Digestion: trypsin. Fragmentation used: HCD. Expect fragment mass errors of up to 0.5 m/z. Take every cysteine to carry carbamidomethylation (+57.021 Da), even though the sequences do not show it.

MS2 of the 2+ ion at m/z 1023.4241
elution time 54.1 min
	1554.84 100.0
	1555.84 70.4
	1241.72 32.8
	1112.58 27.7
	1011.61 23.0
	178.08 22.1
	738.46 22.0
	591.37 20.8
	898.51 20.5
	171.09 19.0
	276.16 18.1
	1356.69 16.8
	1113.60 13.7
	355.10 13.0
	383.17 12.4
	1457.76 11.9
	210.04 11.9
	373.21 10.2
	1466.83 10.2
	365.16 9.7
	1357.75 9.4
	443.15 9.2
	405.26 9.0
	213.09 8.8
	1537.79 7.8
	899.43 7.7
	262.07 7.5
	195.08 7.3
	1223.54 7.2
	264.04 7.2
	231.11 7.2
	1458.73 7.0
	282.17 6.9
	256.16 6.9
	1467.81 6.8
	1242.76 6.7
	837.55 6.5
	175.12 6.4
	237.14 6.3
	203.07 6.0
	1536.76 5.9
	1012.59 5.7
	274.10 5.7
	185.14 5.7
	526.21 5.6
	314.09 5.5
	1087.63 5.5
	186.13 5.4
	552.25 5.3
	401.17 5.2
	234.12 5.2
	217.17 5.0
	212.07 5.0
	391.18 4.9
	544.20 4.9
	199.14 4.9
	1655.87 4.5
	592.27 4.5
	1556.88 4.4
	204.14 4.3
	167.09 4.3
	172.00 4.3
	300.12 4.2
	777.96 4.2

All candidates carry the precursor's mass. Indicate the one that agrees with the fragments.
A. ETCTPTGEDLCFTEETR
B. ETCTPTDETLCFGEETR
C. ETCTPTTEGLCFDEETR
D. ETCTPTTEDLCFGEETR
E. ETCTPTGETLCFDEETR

Candidate B: ETCTPTDETLCFGEETR. Matches among the b and y ions: 10 for A, 16 for B, 10 for C, 14 for D and 10 for E.

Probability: 99%
Matched peaks: y1 = 175.12, y2 = 276.16, y3 = 405.26, y5 = 591.37, y6 = 738.46, y7 = 898.51, y8 = 1011.61, y9 = 1112.58, y10 = 1241.72, y11 = 1356.69, y12 = 1457.76, y13 = 1554.84, y13++ = 777.96, y14 = 1655.87, b2 = 231.11, b3 = 391.18, y13-H2O = 1536.76, y13-NH3 = 1537.79, b2-H2O = 213.09, b3-H2O = 373.21, a2 = 203.07, y5 iso1 = 592.27, y7 iso1 = 899.43, y8 iso1 = 1012.59, y9 iso1 = 1113.60, y10 iso1 = 1242.76, y11 iso1 = 1357.75, y12 iso1 = 1458.73, y13 iso1 = 1555.84